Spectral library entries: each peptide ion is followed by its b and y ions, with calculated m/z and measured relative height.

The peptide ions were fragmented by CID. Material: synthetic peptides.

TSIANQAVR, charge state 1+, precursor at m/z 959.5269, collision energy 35
274.19, int 2 (y2+);
302.17, int 7 (b3+);
345.22, int 56 (y3+);
373.21, int 18 (b4+);
473.28, int 84 (y4+);
487.25, int 31 (b5+);
587.33, int 36 (y5+);
615.31, int 64 (b6+);
658.36, int 73 (y6+);
686.35, int 100 (b7+);
771.45, int 64 (y7+);
785.42, int 41 (b8+);
858.48, int 92 (y8+)

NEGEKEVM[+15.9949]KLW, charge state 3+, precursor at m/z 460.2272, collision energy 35
205.10, int 3 (y1+);
244.09, int 14 (b2+);
297.16, int 1 (y4++);
301.11, int 1 (b3+);
318.18, int 1 (y2+);
344.15, int 1 (b6++);
346.69, int 4 (y5++);
393.69, int 1 (b7++);
430.16, int 2 (b4+);
446.28, int 3 (y3+);
467.20, int 1 (b8++);
475.26, int 4 (y7++);
531.25, int 1 (b9++);
539.78, int 4 (y8++);
558.25, int 1 (b5+);
568.29, int 100 (y9++);
587.79, int 3 (b10++);
593.31, int 7 (y4+);
632.82, int 10 (y10++);
687.29, int 1 (b6+);
692.38, int 1 (y5+);
821.42, int 1 (y6+);
933.40, int 1 (b8+);
949.52, int 1 (y7+)

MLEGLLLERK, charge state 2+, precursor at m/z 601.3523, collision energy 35
245.13, int 18 (b2+);
303.21, int 22 (y2+);
329.72, int 5 (y5++);
374.17, int 26 (b3+);
386.26, int 27 (y6++);
414.77, int 22 (y7++);
431.20, int 11 (b4+);
432.26, int 28 (y3+);
479.29, int 42 (y8++);
528.30, int 29 (b9++);
535.83, int 39 (y9++);
545.34, int 100 (y4+);
657.36, int 17 (b6+);
658.42, int 52 (y5+);
770.45, int 10 (b7+);
771.51, int 24 (y6+);
828.53, int 48 (y7+);
899.49, int 15 (b8+);
957.57, int 40 (y8+);
1055.59, int 28 (b9+);
1070.66, int 2 (y9+)

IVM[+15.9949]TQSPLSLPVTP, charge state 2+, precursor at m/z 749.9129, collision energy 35
217.12, int 6 (y2+);
316.19, int 1 (y3+);
360.20, int 4 (b3+);
413.24, int 53 (y4+);
461.24, int 1 (b4+);
526.32, int 13 (y5+);
589.30, int 28 (b5+);
613.36, int 11 (y6+);
676.33, int 28 (b6+);
726.44, int 1 (y7+);
773.39, int 1 (b7+);
823.49, int 31 (y8+);
886.47, int 23 (b8+);
910.52, int 24 (y9+);
973.50, int 17 (b9+);
1038.58, int 1 (y10+);
1086.59, int 100 (b10+);
1139.63, int 2 (y11+);
1183.64, int 1 (b11+);
1282.71, int 43 (b12+);
1286.67, int 1 (y12+);
1383.76, int 18 (b13+);
1385.73, int 1 (y13+)